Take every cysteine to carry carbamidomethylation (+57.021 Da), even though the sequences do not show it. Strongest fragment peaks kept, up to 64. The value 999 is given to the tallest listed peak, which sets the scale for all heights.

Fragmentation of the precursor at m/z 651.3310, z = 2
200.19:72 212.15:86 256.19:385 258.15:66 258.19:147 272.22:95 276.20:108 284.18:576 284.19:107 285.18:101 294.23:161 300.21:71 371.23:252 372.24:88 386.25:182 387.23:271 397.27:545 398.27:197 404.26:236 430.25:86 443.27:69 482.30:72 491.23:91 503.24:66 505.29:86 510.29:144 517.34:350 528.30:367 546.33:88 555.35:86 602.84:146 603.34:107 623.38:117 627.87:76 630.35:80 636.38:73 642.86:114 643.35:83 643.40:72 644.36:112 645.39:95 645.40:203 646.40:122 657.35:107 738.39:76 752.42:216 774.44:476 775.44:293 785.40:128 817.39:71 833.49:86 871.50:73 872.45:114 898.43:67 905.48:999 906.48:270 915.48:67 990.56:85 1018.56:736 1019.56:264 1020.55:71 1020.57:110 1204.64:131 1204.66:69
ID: PWLMEQLQEK
Probability correct: 99%
Modified residues: none; Formula: C59H92N14O17S; Calculated mass: 1300.6486 Da; Precursor mass error: -0.9 ppm; Bonds covered: 8 of 9; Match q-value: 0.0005; Observed mass: 1300.647 Da
Labelled peaks:
200.19 72 n/a
212.15 86 n/a
256.19 385 a2
258.15 66 n/a
258.19 147 y2-H2O
272.22 95 n/a
276.20 108 y2
284.18 576 b2
284.19 107 n/a
285.18 101 n/a
294.23 161 n/a
300.21 71 n/a
371.23 252 n/a
372.24 88 n/a
386.25 182 y3-H2O
387.23 271 y3-NH3
397.27 545 b3
398.27 197 b3 iso1
404.26 236 y3
430.25 86 n/a
443.27 69 n/a
482.30 72 n/a
491.23 91 n/a
503.24 66 n/a
505.29 86 n/a
510.29 144 b4-H2O
517.34 350 y4
528.30 367 b4
546.33 88 n/a
555.35 86 n/a
602.84 146 y9²⁺
603.34 107 n/a
623.38 117 n/a
627.87 76 n/a
630.35 80 n/a
636.38 73 n/a
642.86 114 n/a
643.35 83 n/a
643.40 72 n/a
644.36 112 n/a
645.39 95 n/a
645.40 203 y5
646.40 122 n/a
657.35 107 b5
738.39 76 n/a
752.42 216 n/a
774.44 476 y6
775.44 293 y6 iso1
785.40 128 b6
817.39 71 n/a
833.49 86 n/a
871.50 73 n/a
872.45 114 n/a
898.43 67 b7
905.48 999 y7
906.48 270 y7 iso1
915.48 67 n/a
990.56 85 n/a
1018.56 736 y8
1019.56 264 y8 iso1
1020.55 71 n/a
1020.57 110 n/a
1204.64 131 y9
1204.66 69 n/a

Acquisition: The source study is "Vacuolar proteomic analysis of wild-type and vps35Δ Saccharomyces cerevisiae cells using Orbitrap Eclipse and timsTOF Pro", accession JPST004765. The specimen is from Saccharomyces cerevisiae. Experimental condition: strain: BY4741; material: isolated vacuoles; genotype: vps35 deletion; time: stationary phase. Cleaved with trypsin. Expect fragment mass errors of up to 0.5 m/z.